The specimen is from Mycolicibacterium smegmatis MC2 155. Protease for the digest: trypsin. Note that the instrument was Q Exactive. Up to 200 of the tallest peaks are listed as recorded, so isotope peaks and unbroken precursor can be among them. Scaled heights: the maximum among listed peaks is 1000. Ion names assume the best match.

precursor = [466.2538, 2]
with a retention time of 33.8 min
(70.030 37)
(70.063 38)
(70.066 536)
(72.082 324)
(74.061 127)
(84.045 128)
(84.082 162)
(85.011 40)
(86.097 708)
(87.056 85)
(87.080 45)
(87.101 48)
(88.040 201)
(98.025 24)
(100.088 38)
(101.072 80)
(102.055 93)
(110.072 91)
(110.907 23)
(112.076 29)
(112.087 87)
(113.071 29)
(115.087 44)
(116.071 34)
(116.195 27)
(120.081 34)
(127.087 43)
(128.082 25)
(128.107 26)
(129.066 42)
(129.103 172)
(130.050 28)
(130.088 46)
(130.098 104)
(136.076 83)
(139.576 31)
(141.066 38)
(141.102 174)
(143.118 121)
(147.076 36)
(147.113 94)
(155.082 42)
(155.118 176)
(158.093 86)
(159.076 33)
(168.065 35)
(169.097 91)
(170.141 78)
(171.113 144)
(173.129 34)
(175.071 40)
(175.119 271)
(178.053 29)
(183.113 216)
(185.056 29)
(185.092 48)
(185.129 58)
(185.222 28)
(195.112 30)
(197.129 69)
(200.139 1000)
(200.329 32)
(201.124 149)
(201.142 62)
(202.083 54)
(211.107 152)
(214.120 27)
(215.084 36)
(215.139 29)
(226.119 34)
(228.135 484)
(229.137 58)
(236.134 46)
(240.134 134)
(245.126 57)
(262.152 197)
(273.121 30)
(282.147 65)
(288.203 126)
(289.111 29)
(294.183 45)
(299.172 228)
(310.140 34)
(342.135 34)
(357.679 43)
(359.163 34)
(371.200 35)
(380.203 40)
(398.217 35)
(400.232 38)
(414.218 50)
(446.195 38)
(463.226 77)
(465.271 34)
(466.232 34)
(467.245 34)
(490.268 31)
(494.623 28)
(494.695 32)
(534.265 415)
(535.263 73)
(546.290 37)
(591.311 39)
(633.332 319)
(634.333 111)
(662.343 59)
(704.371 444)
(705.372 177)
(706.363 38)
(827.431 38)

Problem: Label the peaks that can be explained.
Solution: 175.12 -> y1 +R | 262.15 -> y2 +S | 463.23 -> y4 +SN | 534.27 -> y5 +A | 633.33 -> y6 +V | 704.37 -> y7 +A | 228.14 -> b2 +NL | 299.17 -> b3 +A | 158.09 -> y1-NH3 | 245.13 -> y2-NH3 | 446.20 -> y4-NH3 | 211.11 -> b2-NH3 | 282.15 -> b3-NH3 | 87.06 -> a1 | 200.14 -> a2 | 141.07 -> internal-AS-H2O | 143.12 -> internal-AV-CO | 159.08 -> internal-AS | 171.11 -> internal-AV | 185.13 -> internal-LA | 202.08 -> internal-SN | 273.12 -> internal-ASN | 72.08 -> imm(V) | 86.10 -> imm(L/I) | 112.09 -> imm(R-NH3) | 87.10 -> imm(L/I) M+1 | 201.14 -> a2 M+1 | 229.14 -> b2 M+1 | 535.26 -> y5 M+1 | 634.33 -> y6 M+1 | 705.37 -> y7 M+1

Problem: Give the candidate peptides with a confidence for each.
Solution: {"NLAVASNSR": "almost certain"}

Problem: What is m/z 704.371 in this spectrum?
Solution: That peak, m/z 704.371, is y7: the last 7 residues (AVASNSR), charge 1+.

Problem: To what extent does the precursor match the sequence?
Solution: The deviation from the calculated m/z of 466.2514 is +5.1 ppm.

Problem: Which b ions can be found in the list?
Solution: b2 and b3.

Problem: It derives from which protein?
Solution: Pyruvate ferredoxin/flavodoxin oxidoreductase family protein (MSMEG_5100, A0R2G2), residues 800 to 808.